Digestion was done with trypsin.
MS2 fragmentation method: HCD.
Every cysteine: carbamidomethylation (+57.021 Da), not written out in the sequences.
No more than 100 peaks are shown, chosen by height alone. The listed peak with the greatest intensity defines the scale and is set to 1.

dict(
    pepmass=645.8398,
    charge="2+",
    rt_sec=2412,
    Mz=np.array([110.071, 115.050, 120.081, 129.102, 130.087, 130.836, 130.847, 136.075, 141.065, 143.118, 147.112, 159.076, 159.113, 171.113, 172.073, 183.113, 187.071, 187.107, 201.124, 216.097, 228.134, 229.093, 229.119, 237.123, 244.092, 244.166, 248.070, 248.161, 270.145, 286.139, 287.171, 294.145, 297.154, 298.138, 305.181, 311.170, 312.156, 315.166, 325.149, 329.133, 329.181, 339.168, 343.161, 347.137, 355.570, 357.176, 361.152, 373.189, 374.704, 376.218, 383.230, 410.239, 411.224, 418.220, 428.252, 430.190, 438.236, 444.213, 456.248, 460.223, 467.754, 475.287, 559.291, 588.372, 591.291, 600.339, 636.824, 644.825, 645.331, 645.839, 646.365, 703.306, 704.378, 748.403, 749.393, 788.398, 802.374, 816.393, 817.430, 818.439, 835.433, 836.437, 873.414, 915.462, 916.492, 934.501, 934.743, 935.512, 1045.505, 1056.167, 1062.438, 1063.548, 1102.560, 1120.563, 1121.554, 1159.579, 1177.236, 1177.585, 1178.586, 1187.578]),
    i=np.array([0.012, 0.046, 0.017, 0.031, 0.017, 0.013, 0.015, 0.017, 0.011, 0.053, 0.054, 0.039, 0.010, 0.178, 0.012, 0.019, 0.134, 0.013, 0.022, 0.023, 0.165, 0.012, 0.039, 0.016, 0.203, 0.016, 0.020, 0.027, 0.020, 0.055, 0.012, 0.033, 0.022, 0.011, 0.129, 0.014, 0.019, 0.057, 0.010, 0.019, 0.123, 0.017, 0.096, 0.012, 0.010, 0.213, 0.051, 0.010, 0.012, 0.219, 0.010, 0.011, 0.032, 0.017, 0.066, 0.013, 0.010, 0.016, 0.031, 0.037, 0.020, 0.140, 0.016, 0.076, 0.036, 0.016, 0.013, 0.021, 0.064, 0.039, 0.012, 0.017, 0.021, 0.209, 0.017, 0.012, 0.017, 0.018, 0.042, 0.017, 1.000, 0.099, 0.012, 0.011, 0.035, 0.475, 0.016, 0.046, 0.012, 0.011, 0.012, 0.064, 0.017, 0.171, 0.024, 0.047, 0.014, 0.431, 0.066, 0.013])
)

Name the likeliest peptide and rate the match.
LGGEVSCLVAGTK, probability 99%

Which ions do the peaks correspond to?
int(GG) = 115.050 | y1-H2O+ = 129.102 | y1-NH3+ = 130.087 | int(GT-H2O) = 141.065 | a2+ = 143.118 | y1+ = 147.112 | int(GT) = 159.076 | int(VS-CO) = 159.113 | b2+ = 171.113 | int(GE) = 187.071 | int(VS) = 187.107 | int(EV-CO) = 201.124 | b3+ = 228.134 | int(EV) = 229.119 | int(GGE) = 244.092 | int(SC) = 248.070 | y2+ = 248.161 | int(GEV) = 286.139 | y3-H2O+ = 287.171 | y3+ = 305.181 | a4+ = 329.181 | b4-H2O+ = 339.168 | int(GGEV) = 343.161 | int(VSC) = 347.137 | b4+ = 357.176 | int(SCL) = 361.152 | int(CLV) = 373.189 | y7++ = 374.704 | y4+ = 376.218 | y8++ = 418.220 | a5+ = 428.252 | b5-H2O+ = 438.236 | b5+ = 456.248 | int(VSCL) = 460.223 | y9++ = 467.754 | y5+ = 475.287 | y6+ = 588.372 | precursor++ = 645.839 | b7+ = 703.306 | y7+ = 748.403 | a8+ = 788.398 | b8+ = 816.393 | y8-H2O+ = 817.430 | y8-H2O+ isotope = 818.439 | y8+ = 835.433 | y8+ isotope = 836.437 | b9+ = 915.462 | y9-H2O+ = 916.492 | y9+ = 934.501 | y9+ isotope = 935.512 | y10+ = 1063.548 | y11-H2O+ = 1102.560 | y11+ = 1120.563 | y12-H2O+ = 1159.579 | y12+ = 1177.585 | y12+ isotope = 1178.586

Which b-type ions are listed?
b2, b3, b4, b5, b7, b8 and b9.